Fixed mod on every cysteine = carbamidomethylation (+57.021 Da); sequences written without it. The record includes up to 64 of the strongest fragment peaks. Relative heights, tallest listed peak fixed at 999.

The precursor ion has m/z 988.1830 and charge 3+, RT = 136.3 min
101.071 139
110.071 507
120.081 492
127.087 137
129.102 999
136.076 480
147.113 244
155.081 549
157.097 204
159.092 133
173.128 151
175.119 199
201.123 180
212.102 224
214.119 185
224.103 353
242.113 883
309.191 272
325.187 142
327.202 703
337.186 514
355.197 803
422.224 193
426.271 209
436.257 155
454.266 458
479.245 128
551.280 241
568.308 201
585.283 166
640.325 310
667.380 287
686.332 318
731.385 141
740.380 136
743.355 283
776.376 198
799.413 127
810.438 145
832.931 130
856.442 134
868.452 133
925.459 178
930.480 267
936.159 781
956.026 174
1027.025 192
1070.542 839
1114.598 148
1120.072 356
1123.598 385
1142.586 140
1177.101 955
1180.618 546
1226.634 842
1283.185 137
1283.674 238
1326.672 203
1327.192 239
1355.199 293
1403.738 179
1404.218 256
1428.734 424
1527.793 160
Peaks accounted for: no ion series assigned
Likeliest peptide: no reliable match
Precursor neutral mass: 2961.527 Da

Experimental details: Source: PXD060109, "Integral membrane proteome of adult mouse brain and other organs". Organism of origin: Mus musculus. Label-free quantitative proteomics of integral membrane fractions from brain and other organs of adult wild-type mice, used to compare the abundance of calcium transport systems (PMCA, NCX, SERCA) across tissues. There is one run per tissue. Conditions of this sample: genotype: wild type; material: lung; extract: integral membrane fraction (carbonate-extracted); time: adult. Proteins were digested with trypsin.